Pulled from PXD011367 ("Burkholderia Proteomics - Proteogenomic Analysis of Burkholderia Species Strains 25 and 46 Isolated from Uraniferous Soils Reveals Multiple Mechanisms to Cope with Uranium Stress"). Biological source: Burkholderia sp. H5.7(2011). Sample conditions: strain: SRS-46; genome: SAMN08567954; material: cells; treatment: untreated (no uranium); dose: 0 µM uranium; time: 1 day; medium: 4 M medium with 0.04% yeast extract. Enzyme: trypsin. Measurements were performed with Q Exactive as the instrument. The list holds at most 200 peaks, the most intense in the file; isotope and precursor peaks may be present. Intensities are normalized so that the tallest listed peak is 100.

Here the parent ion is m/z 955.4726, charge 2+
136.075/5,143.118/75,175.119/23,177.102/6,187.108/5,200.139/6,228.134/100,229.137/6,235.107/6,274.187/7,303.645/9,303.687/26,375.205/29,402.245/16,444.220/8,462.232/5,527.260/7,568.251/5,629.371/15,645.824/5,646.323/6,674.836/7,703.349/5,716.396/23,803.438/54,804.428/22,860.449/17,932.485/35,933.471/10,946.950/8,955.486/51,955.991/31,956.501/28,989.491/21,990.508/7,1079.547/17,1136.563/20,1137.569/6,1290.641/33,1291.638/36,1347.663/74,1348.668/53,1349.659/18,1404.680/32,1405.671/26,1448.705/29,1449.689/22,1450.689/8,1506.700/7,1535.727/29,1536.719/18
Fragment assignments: {"228.134": "b2", "143.118": "a1", "1347.663": "y13", "803.438": "y8", "1348.668": "y13 13C", "1291.638": "y12 13C", "932.485": "y9", "1290.641": "y12", "1448.705": "y14", "375.205": "b3", "1535.727": "y15", "716.396": "y7", "175.119": "y1", "1536.719": "y15 13C", "1079.547": "y10", "402.245": "y3", "629.371": "y6", "444.220": "b4-H2O", "946.950": "precursor-NH3(2+)", "274.187": "y2", "200.139": "a2", "646.323": "y12(2+) 13C", "229.137": "b2 13C", "235.107": "internal-FS", "462.232": "b4", "645.824": "y12(2+)"}
Peptide call: (+57.02)-IGFSTGPNFESSGGIQVR
Conf.: medium
Close rivals: n/a
Neutral mass: 1908.931 Da